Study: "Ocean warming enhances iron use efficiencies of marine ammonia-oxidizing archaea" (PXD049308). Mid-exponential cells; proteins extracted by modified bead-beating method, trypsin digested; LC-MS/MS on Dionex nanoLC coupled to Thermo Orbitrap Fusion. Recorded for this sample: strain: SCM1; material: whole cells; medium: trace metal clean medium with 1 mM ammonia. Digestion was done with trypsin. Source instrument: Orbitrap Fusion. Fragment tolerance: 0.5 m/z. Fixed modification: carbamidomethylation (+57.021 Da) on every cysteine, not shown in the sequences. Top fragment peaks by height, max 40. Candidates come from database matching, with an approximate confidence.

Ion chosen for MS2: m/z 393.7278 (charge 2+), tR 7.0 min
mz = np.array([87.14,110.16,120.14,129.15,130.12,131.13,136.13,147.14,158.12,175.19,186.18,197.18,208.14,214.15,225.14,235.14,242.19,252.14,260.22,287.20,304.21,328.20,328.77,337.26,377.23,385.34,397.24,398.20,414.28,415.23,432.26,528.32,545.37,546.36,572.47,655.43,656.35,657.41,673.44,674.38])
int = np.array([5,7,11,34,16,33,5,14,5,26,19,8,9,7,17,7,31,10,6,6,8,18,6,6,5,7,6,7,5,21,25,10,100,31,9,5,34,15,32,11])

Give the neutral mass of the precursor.
785.441 Da = 2 × (m/z − 1.00728).

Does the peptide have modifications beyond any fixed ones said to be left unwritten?
No modifications to list.

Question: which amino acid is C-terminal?
It is arginine (R).

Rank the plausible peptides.
IQDGVVR
Certainty: 99%
Other candidates: n/a

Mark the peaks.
[(175.19, "y1"), (545.37, "y5"), (673.44, "y6"), (337.26, "y6²⁺"), (242.19, "b2"), (414.28, "b4"), (158.12, "y1-NH3"), (528.32, "y5-NH3"), (655.43, "y6-H2O"), (225.14, "b2-NH3"), (397.24, "b4-NH3"), (214.15, "a2"), (546.36, "y5 M+1"), (674.38, "y6 M+1")]

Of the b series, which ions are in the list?
b2 and b4.